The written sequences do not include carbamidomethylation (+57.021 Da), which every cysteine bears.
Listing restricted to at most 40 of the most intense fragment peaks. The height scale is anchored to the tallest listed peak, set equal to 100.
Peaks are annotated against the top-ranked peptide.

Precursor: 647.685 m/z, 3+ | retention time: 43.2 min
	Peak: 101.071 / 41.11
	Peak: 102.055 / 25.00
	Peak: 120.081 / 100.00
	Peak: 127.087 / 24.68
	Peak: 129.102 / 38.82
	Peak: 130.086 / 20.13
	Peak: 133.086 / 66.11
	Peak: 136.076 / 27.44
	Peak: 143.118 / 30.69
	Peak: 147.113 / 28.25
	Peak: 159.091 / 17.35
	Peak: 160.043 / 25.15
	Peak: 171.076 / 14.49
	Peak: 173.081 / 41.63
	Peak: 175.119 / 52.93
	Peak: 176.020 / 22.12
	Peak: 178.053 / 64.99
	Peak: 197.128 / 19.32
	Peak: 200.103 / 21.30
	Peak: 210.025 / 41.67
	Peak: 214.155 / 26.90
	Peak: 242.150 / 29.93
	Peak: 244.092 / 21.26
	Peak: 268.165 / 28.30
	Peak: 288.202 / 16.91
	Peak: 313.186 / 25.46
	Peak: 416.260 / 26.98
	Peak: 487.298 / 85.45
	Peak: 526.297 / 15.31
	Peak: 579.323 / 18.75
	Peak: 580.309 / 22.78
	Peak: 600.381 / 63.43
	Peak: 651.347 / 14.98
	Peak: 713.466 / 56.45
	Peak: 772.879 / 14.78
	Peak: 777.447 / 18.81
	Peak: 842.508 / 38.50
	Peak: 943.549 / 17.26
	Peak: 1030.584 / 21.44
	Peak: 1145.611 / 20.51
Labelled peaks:
* 175.119 = y1 +R
* 288.202 = y2 +L
* 416.260 = y3 +Q
* 487.298 = y4 +A
* 600.381 = y5 +L
* 713.466 = y6 +L
* 842.508 = y7 +E
* 943.549 = y8 +T
* 1030.584 = y9 +S
* 1145.611 = y10 +D
* 242.150 = b2 +QL
* 313.186 = b3 +A
* 526.297 = b5 +VN
* 579.323 = b6-H2O
* 580.309 = b6-NH3
* 651.347 = b7-NH3
* 101.071 = a1
* 214.155 = a2
* 200.103 = internal-AQ
* 244.092 = internal-QD
* 102.055 = Imm-E
Sequence: QLAVNAAQDSTELLAQLR
Certainty: 0.99
Modifications: none
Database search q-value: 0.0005
Neutral mass: 1940.033 Da
Stretches of unproven order: Q1-L2, V4-N5, A6-Q8

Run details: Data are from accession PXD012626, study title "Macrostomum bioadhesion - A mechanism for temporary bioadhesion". The sample is from Macrostomum lignano. Sample details: strain: DV1; material: adhesive footprints. For digestion, trypsin was used. Run on Q Exactive, fragmented with HCD.